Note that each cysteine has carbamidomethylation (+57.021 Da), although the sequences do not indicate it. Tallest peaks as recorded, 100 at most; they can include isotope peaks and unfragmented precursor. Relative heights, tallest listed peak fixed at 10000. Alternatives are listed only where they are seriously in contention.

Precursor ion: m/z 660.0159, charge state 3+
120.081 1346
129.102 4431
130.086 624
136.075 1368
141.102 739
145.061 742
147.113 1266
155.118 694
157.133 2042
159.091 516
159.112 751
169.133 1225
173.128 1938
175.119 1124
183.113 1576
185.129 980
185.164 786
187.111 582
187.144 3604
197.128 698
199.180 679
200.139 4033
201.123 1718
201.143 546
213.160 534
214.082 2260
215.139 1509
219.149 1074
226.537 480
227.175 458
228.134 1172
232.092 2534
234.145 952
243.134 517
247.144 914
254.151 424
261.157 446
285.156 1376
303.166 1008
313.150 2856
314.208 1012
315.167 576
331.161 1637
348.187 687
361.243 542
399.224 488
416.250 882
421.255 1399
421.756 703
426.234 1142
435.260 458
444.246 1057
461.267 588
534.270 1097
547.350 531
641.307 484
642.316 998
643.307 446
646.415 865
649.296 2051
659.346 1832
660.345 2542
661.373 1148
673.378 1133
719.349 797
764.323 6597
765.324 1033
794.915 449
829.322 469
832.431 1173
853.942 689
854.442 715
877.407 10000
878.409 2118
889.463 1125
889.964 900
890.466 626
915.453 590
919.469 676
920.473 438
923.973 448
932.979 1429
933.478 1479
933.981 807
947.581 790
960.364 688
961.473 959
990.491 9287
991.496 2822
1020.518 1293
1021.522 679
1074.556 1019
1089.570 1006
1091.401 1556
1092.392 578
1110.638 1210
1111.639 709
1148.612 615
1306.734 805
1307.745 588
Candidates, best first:
1) LSATQESLKTSLEELNSK: very high, 99%
PTMs: none
Chemical formula: C83H144N22O33
Theoretical neutral mass: 1977.0266 Da
Precursor error: -0.4 ppm
Matched intensity: 23%
Bonds covered: 12 of 17
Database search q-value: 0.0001
Observed mass: 1977.026 Da
Peak annotations:
129.10 y1-H2O
130.09 y1-NH3
147.11 y1
173.13 a2
183.11 b2-H2O
201.12 b2
234.15 y2
254.15 b3-H2O
331.16 y3-NH3
348.19 y3
444.25 y4-NH3
461.27 y4
719.35 y6
794.92 y14-NH3²⁺
832.43 y7
853.94 y15²⁺
854.44 y15²⁺+i
889.46 y16²⁺
889.96 y16²⁺+i
890.47 y16²⁺+2i
919.47 y8
920.47 y8+i
923.97 y17-H2O²⁺
932.98 y17²⁺
933.48 y17²⁺+i
933.98 y17²⁺+2i
1020.52 y9
1021.52 y9+i
1148.61 y10

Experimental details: The material is from Fervidobacterium pennivorans DSM 9078. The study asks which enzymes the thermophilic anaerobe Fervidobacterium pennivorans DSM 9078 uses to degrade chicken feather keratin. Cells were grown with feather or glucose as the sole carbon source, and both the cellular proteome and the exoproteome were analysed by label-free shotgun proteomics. Sample conditions: strain: DSM 9078; genome: CP003260. The proteins underwent trypsin digestion. The peptides were measured on Orbitrap Exploris 480.